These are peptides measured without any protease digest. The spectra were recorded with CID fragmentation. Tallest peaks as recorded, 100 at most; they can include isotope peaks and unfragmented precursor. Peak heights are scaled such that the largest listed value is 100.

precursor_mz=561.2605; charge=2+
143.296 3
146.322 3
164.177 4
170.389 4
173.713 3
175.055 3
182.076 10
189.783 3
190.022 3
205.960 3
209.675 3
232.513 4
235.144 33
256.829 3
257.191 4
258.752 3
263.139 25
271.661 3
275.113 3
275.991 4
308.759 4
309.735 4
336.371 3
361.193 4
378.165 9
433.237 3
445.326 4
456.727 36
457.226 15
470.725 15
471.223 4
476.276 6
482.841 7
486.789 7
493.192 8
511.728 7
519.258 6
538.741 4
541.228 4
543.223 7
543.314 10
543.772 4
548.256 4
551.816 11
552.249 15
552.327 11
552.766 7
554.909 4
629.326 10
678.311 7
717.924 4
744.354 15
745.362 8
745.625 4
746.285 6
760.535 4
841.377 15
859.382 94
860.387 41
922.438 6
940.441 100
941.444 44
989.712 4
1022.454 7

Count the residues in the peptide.
It has 9 residues.

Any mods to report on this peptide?
No modifications to list.

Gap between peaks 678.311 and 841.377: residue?
A gap of 163.066 fits tyrosine (Y), residue mass 163.063.

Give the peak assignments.
629.33 y5
744.35 y6
859.38 y7
1022.45 y8
511.73 y8^2
263.14 b2
378.17 b3
493.19 b4
678.31 b6
841.38 b7
940.44 b8
470.73 b8^2
922.44 b8-H2O
235.14 a2
552.25 prec-H2O^2
471.22 b8^2 13C
745.36 y6 13C
860.39 y7 13C
941.44 b8 13C

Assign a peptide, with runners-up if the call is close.
VYDDGKYVY
How sure: 0.99
Alternatives: none close

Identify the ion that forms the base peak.
mz=940.441; ion=b8; description=the first 8 residues (VYDDGKYV), charge 1+

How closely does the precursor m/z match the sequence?
Referenced to the computed m/z of 561.2611, the error is -1.1 ppm.

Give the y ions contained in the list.
y5, y6, y7 and y8.

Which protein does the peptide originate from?
Ribosomal protein S6 kinase alpha-3 (RPS6KA3, P51812), residues 482 to 490.